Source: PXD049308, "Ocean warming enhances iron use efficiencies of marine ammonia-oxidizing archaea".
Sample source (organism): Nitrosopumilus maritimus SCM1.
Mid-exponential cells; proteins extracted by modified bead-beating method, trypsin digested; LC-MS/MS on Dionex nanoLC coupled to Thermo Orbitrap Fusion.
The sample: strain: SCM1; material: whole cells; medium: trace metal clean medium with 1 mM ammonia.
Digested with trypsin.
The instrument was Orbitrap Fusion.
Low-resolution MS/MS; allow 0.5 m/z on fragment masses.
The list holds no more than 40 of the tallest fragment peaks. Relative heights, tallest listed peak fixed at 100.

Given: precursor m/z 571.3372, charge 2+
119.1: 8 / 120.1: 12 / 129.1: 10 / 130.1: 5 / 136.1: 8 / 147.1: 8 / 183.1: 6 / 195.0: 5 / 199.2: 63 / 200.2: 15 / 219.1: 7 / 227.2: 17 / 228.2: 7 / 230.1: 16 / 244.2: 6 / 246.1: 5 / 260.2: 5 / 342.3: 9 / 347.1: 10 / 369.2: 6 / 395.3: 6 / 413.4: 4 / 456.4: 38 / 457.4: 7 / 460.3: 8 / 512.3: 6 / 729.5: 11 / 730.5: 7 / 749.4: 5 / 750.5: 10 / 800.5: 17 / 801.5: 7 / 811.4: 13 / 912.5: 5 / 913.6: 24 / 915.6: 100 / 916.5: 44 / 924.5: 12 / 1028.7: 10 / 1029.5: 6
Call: IIDAC[Carbamidomethyl]LPIVK (prob. 99%)
Modifications: carbamidomethylation on C5
Molecular formula: C52H92N12O14S
Theoretical neutral mass: 1140.6577 Da
Explained intensity: 64%
Observed mass: 1140.660 Da
Fragment assignments:
| m/z | ion |
|---|---|
| 129.1 | y_1-H2O |
| 147.1 | y_1 |
| 199.2 | a_2 |
| 227.2 | b_2 |
| 246.1 | y_2 |
| 342.3 | b_3 |
| 395.3 | b_4-H2O |
| 413.4 | b_4 |
| 456.4 | y_4 |
| 457.4 | y_4 M+1 |
| 729.5 | y_6 |
| 800.5 | y_7 |
| 801.5 | y_7 M+1 |
| 915.6 | y_8 |
| 916.5 | y_8 M+1 |
| 1028.7 | y_9 |
| 1029.5 | y_9 M+1 |